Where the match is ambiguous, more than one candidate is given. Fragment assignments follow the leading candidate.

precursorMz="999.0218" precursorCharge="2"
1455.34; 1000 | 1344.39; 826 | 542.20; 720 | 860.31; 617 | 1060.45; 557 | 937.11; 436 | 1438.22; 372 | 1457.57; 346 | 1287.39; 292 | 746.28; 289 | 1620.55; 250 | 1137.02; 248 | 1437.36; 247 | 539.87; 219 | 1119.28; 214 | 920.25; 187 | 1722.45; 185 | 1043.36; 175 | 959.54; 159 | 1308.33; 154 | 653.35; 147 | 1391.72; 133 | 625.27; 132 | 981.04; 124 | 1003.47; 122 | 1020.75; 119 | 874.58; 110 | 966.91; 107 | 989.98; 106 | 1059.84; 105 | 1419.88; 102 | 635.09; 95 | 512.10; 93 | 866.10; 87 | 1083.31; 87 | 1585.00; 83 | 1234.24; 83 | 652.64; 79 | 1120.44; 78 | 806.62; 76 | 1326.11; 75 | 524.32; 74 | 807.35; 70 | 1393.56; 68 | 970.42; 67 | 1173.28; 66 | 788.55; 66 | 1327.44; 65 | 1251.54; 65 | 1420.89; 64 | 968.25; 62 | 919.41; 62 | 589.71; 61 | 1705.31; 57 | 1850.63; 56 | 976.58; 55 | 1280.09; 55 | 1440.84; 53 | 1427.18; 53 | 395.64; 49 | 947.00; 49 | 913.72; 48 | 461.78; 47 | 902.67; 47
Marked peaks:
m/z 542.20: y5
m/z 746.28: y7 +GF
m/z 860.31: y8 +N
m/z 959.54: y9 +V
m/z 1060.45: y10 +T
m/z 1173.28: y11 +I
m/z 1287.39: y12 +N
m/z 1344.39: y13 +G
m/z 1457.57: y14 +I
m/z 1620.55: y15 +Y
m/z 874.58: y16²⁺ +Q
m/z 539.87: b4
m/z 937.11: b8
m/z 1251.54: b11 +TVN
m/z 1308.33: b12 +G
m/z 1455.34: b13 +F
m/z 1722.45: b16 +PGI
m/z 1850.63: b17 +Q
m/z 1043.36: y10-NH3
m/z 1327.44: y13-NH3
m/z 635.09: b5-H2O
m/z 920.25: b8-NH3
m/z 1119.28: b10-H2O
m/z 1234.24: b11-NH3
m/z 1437.36: b13-H2O
m/z 512.10: a4
m/z 989.98: prec-H2O²⁺
m/z 1120.44: b10-H2O 13C
Peptide: TM(ox)QYIGNITVNGFPGIQK
Assignment confidence: 99%
Not ruled out: none
Chemical formula: C89H141N23O27S | Calculated monoisotopic mass: 1996.0088 Da | Mass error: +10.1 ppm | Backbone bonds with an ion: 14 of 17 | Protein: Pyruvate carboxylase (C8U37_10548, A0A2T5IMW3) | Position in protein: 465-482

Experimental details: Sample origin: Trichococcus patagoniensis. Recorded for this sample: strain: DSM 18806T; material: cells; treatment: growth at 0 °C; extract: French press lysate, in-gel tryptic digest; fraction: gel slice a. Protein cleavage by trypsin. Instrument used: LTQ Orbitrap. Fragmentation used: CID. Fragment masses are of low resolution, good to about 0.5 m/z.